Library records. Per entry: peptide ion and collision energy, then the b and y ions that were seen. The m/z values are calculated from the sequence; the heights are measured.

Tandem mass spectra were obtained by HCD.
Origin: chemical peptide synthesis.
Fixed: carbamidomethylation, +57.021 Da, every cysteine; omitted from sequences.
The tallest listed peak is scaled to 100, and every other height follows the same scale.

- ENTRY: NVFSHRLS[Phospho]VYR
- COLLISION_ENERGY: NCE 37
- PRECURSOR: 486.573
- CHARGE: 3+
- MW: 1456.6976
m/z,Int.,Ion
175.119,100,y1
214.119,36,b2
338.182,25,y2
361.187,7,b3
437.251,23,y3
549.266,15,y8^2+
604.249,4,y4
622.800,5,y9^2+

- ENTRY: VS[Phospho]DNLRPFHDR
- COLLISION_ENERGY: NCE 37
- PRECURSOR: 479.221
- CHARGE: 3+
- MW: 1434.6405
m/z,Int.,Ion
175.119,100,y1
214.106,3,y3^2+
290.146,10,y2
336.167,8,y5^2+
414.217,9,y6^2+
427.205,13,y3
470.759,14,y7^2+
527.781,56,y8^2+
574.273,7,y4
585.294,17,y9^2+
671.326,79,y5

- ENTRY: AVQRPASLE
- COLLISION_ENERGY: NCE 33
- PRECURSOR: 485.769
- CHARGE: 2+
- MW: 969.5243
m/z,Int.,Ion
148.060,65,y1
171.113,24,b2
261.145,19,y2
299.171,3,b3
312.185,6,b6^2+
355.701,6,b7^2+
412.243,5,b8^2+
455.272,23,b4
516.266,12,y5
552.325,5,b5
623.362,17,b6
672.367,25,y6
710.394,84,b7
800.426,100,y7
823.478,34,b8

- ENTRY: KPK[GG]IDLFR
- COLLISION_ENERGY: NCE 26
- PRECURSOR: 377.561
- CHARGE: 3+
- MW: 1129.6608
m/z,Int.,Ion
161.597,1,y2^2+
175.119,19,y1
218.139,4,y3^2+
226.155,14,b2
234.650,2,b3^2+
275.653,2,y4^2+
291.192,2,b4^2+
322.187,56,y2
332.195,2,y5^2+
348.706,3,b5^2+
435.271,70,y3
453.264,4,y6^2+
468.293,23,b3
501.790,9,y7^2+
550.298,100,y4
581.377,7,b4
663.382,17,y5
696.404,11,b5

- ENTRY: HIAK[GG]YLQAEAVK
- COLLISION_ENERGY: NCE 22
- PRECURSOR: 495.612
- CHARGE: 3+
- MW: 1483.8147
m/z,Int.,Ion
147.113,17,y1
246.181,3,y2
251.150,15,b2
282.666,10,b4^2+
317.218,6,y3
322.187,5,b3
323.182,7,y6^2+
364.198,30,b5^2+
379.724,10,y7^2+
420.740,68,b6^2+
446.261,11,y4
461.256,5,y8^2+
484.769,28,b7^2+
517.298,65,y5
520.288,8,b8^2+
564.325,12,b4
584.809,7,b9^2+
617.843,24,y10^2+
620.328,23,b10^2+
645.357,100,y6
669.862,10,b11^2+
674.385,14,y11^2+
727.389,15,b5
758.441,37,y7
840.473,8,b6
921.504,12,y8

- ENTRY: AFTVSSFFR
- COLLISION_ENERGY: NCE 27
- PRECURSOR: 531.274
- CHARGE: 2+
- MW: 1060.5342
m/z,Int.,Ion
175.119,3,y1
219.113,37,b2
320.160,23,b3
322.187,3,y2
419.229,1,b4
422.222,3,y7^2+
469.256,5,y3
495.756,3,y8^2+
556.288,19,y4
643.320,100,y5
742.388,40,y6
843.436,82,y7

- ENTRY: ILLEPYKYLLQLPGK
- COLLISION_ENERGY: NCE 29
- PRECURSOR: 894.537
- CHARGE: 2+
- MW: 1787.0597
m/z,Int.,Ion
147.113,5,y1
204.134,6,y2
227.175,30,b2
301.187,100,y3
340.259,16,b3
414.271,16,y4
469.302,13,b4
542.330,5,y5
623.876,2,b10^2+
655.414,4,y6
660.390,27,y11^2+
687.905,4,b11^2+
724.911,9,y12^2+
729.418,2,b6
744.447,2,b12^2+
768.498,3,y7
781.453,19,y13^2+
837.995,8,y14^2+
857.513,2,b7
931.561,8,y8
1020.576,13,b8
1059.656,4,y9
1133.661,7,b9
1222.719,2,y10
1246.745,7,b10
1319.772,35,y11
1374.803,9,b11
1448.815,5,y12
1487.887,20,b12
1561.899,3,y13